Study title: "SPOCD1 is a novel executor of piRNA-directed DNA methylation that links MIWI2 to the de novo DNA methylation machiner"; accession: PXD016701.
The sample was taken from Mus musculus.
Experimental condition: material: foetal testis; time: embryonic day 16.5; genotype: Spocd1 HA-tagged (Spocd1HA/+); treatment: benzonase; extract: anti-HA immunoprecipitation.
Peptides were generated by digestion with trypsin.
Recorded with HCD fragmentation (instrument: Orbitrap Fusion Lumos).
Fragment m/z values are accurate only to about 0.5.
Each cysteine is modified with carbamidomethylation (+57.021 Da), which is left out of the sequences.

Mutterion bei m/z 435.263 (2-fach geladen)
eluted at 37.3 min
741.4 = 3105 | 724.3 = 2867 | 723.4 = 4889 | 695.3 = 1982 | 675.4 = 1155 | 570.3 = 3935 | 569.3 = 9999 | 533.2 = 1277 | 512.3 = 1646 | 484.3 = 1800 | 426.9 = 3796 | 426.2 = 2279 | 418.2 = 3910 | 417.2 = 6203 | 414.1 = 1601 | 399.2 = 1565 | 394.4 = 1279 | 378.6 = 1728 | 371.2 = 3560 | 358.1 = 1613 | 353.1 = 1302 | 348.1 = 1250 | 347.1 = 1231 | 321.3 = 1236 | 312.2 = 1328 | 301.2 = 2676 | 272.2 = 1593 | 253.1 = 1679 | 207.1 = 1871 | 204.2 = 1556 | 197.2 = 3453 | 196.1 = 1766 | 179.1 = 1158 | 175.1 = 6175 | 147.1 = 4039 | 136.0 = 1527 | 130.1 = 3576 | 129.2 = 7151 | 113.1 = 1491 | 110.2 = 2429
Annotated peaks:
- y1 +K, 147.1
- y2 +G, 204.2
- y3 +P, 301.2
- y4 +G, 358.1
- y7^2 +REL, 378.6
- b3 +LRE, 399.2
- b4 +L, 512.3
- b5 +G, 569.3
- b7 +PG, 723.4
- y1-H2O, 129.2
- b2-NH3, 253.1
- a3, 371.2
- a4, 484.3
- precursor-H2O^2, 426.2
- b5+i, 570.3
- b7+i, 724.3
Putative peptide: LRELGPGK (confident, 99%)
Elemental formula: C38H68N12O11
Monoisotopic mass: 868.5131 Da
Protein match: Agrin (Agrn, A2ASQ1)